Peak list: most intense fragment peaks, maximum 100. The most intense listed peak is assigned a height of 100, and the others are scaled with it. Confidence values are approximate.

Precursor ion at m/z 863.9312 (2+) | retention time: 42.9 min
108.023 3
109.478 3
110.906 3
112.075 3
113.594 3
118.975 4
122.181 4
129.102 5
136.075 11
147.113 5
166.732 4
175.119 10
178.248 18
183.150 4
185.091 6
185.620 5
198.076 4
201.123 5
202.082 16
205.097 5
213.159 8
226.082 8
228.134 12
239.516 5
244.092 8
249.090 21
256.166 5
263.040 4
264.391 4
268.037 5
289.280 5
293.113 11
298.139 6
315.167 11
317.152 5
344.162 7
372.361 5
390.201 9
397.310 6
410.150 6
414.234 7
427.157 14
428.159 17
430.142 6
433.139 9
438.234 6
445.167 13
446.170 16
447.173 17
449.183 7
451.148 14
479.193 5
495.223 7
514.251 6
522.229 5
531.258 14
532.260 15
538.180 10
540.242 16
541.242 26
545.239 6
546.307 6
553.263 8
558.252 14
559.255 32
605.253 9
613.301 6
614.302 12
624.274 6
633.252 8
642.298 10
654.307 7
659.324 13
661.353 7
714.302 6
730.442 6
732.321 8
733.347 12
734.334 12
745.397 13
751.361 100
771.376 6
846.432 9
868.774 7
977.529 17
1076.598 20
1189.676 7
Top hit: M[Oxidation]TSDSIVIIPTYNEK
Est. probability: 99%
Could also be: none close
Modifications: oxidation on M1; Cleavages seen: 10 of 14; Precursor neutral mass: 1725.848 Da; Order not shown by the fragments: M1-T2, S3-D4, N13-E14
Matched peaks: y1 147.113, y3 390.201, y4 553.263, y5 654.307, y6 751.361, y8 977.529, y9 1076.598, y10 1189.676, b2 249.090, b4 451.148, b5 538.180, y1-H2O 129.102, y6-H2O 733.347, y6-NH3 734.334, y7-H2O 846.432, b2-CH4SO 185.091, b4-H2O 433.139, b6-H2O 633.252, b7-H2O 732.321, int(PTYNE) 605.253, imm. Y 136.075

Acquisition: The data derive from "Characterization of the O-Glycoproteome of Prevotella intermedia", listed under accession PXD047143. The sample was taken from Prevotella intermedia ATCC 25611 = DSM 20706. The sample: strain: ATCC 25611. Peptides were produced with trypsin as the protease. Run on Orbitrap Fusion Lumos.